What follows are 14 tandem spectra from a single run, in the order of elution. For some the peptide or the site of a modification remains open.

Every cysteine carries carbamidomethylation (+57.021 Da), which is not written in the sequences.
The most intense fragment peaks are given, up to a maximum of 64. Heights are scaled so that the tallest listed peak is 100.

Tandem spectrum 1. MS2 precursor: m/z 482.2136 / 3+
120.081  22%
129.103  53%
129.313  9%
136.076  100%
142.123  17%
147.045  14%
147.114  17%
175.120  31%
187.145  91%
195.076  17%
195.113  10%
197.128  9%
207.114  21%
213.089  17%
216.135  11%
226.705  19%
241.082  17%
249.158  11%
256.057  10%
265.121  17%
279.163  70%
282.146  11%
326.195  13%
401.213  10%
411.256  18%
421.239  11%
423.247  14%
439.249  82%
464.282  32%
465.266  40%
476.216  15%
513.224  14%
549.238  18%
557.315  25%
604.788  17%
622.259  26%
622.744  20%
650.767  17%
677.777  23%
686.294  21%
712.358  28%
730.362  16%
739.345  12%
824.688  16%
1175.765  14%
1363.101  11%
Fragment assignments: none
Candidate sequences: unknown

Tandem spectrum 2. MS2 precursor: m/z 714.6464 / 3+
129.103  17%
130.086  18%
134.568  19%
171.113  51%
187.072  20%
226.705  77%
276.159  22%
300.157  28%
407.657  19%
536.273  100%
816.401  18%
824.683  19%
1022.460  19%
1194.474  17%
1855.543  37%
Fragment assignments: 129.103 -> y1-H2O, 130.086 -> y1-NH3, 171.113 -> b2, 276.159 -> y2, 300.157 -> b3
Candidate sequences:
- LGEESMEGDEHIHSEVSEK	60%

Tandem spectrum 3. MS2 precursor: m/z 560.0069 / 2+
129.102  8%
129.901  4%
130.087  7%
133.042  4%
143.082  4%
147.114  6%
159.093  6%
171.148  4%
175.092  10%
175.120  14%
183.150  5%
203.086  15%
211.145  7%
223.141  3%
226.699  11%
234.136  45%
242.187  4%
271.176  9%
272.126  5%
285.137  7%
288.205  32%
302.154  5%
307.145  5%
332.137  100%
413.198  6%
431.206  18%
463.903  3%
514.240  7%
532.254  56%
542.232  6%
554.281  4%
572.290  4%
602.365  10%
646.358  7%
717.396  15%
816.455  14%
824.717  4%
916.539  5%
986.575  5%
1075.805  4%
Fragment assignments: none
Candidate sequences: unassigned

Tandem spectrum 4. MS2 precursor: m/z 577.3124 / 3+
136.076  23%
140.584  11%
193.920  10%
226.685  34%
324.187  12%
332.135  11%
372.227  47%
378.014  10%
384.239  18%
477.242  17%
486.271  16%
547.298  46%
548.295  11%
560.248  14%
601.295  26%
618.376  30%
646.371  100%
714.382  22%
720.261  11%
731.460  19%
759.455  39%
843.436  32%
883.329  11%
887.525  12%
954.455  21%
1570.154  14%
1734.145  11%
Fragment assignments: none
Candidate sequences: no peptide assigned

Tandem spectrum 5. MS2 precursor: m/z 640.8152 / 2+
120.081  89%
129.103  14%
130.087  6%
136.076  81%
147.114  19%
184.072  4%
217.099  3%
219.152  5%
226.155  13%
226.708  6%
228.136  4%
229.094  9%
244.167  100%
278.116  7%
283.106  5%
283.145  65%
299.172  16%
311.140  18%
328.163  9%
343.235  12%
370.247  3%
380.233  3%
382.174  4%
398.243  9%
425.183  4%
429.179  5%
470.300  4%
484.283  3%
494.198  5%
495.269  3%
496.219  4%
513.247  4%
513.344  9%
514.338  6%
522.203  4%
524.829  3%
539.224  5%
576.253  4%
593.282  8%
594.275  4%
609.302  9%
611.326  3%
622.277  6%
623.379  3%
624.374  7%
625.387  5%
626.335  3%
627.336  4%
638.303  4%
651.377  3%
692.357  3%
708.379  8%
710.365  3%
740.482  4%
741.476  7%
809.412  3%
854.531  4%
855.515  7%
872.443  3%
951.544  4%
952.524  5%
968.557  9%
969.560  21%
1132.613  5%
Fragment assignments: none
Candidate sequences: no confident match

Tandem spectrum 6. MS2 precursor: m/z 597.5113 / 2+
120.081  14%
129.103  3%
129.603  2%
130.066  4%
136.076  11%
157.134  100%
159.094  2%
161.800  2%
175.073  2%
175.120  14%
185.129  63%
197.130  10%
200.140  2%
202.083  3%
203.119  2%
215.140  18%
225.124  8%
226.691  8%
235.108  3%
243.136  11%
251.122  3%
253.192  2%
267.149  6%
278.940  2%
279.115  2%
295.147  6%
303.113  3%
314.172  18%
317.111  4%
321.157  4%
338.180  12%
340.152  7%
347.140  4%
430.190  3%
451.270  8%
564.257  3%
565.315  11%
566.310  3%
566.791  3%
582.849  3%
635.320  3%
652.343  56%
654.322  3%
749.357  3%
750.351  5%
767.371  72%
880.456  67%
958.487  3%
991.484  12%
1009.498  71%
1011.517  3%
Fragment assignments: none
Candidate sequences: unknown
Some peaks fit a peptide that may have been co-isolated: ALELDSNLYR/2 at m/z 597.31, with 175.120 -> y1, 185.129 -> b2, 314.172 -> b3, 338.180 -> y2, 451.270 -> y3, 652.343 -> y5, 767.371 -> y6, 880.456 -> y7, 1009.498 -> y8

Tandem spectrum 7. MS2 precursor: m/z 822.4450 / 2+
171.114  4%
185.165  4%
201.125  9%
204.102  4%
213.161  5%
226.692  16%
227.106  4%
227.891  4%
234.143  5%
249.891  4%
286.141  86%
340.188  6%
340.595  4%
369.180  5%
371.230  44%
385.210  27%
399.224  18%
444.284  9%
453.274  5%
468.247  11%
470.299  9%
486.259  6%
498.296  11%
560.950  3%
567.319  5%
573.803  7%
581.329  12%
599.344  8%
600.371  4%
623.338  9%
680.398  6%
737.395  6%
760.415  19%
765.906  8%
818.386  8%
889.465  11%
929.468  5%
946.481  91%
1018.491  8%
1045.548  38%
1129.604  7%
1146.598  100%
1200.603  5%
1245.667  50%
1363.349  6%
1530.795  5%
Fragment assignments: none
Candidate sequences: unidentified

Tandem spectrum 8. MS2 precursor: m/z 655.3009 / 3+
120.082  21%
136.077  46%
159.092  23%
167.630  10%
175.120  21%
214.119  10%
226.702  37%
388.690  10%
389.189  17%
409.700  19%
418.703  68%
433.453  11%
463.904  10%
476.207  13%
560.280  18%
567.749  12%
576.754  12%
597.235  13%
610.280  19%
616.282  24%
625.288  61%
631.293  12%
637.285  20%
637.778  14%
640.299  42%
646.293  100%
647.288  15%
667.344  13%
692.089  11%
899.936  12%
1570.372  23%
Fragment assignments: none
Candidate sequences: not identified

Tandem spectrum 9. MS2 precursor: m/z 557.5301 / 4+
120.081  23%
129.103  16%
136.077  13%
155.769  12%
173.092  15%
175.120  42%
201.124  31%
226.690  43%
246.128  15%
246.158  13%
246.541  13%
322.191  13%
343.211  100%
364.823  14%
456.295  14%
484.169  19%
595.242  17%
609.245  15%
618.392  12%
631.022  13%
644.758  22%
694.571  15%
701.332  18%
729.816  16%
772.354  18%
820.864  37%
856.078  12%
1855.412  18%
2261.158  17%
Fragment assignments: none
Candidate sequences: no confident match

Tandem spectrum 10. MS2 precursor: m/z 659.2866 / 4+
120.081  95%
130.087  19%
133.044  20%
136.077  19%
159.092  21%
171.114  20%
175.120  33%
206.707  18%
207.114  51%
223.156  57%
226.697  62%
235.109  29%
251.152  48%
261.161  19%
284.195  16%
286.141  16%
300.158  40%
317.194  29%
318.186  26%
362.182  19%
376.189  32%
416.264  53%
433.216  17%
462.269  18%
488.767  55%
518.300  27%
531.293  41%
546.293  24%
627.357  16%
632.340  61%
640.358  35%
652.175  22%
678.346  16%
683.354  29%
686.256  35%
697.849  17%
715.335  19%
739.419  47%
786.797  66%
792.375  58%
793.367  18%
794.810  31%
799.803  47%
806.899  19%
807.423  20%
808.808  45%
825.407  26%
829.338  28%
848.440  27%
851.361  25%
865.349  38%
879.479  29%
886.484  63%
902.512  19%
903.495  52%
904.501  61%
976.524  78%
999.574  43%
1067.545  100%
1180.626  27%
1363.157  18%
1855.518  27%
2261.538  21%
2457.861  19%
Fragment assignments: none
Candidate sequences: no confident match

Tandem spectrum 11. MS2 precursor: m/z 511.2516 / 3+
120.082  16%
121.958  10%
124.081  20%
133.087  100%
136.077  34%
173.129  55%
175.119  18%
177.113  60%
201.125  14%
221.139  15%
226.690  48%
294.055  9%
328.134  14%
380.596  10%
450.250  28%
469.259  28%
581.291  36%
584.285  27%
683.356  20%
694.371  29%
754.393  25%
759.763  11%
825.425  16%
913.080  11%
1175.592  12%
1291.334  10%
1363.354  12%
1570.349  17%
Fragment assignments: none
Candidate sequences: no confident match

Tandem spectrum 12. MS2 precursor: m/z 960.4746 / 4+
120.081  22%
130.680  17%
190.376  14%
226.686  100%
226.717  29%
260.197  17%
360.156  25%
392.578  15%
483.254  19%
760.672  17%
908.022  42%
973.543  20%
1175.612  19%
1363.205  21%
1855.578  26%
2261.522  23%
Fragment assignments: none
Candidate sequences: unassigned

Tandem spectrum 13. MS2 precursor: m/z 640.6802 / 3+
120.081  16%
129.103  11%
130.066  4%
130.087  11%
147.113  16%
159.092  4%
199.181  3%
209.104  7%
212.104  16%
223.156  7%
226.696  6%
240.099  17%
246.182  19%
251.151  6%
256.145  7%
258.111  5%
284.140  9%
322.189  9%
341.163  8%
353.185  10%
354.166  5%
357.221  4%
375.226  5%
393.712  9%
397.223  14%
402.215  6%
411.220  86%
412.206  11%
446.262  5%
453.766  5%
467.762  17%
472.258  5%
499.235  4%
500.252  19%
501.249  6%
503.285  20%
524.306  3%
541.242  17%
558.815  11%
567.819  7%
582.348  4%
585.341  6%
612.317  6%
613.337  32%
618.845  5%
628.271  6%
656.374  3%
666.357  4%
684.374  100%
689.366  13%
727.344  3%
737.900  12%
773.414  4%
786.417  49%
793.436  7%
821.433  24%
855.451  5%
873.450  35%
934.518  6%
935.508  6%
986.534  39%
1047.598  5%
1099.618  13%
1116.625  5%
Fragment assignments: none
Candidate sequences: no reliable match

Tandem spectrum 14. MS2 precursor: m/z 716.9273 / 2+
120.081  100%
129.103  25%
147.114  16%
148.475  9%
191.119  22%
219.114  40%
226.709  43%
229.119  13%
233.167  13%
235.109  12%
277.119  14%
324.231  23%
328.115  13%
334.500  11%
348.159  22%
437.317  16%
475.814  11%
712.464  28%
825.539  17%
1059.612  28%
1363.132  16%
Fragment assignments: 120.081 -> imm(F), 129.103 -> y1-H2O, 147.114 -> y1, 191.119 -> a2, 219.114 -> b2, 277.119 -> EF internal, 324.231 -> LLP internal, 348.159 -> b3, 437.317 -> LLPL internal, 712.464 -> y6, 825.539 -> y7
Candidate sequences:
- FAEFLLPLLIEK	90%

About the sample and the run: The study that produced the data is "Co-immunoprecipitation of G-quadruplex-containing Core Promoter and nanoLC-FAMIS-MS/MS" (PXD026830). Taxon: Homo sapiens. Biotinylated G4-containing core promoter DNA on streptavidin beads incubated with HEK293T nuclear extract ± TMPyP4; on-bead two-step trypsin digestion in urea, C18 StageTip desalting; EASY-nLC Hypersil GOLD C18, 3 h gradient, Orbitrap Exploris 480 with FAIMS Pro. Experimental condition: strain: HEK293T; material: nuclear extract; extract: pull-down with biotinylated G4-containing core promoter DNA; treatment: vehicle (DMSO). Proteins were digested with trypsin. Data were collected with HCD fragmentation on Orbitrap Exploris 480.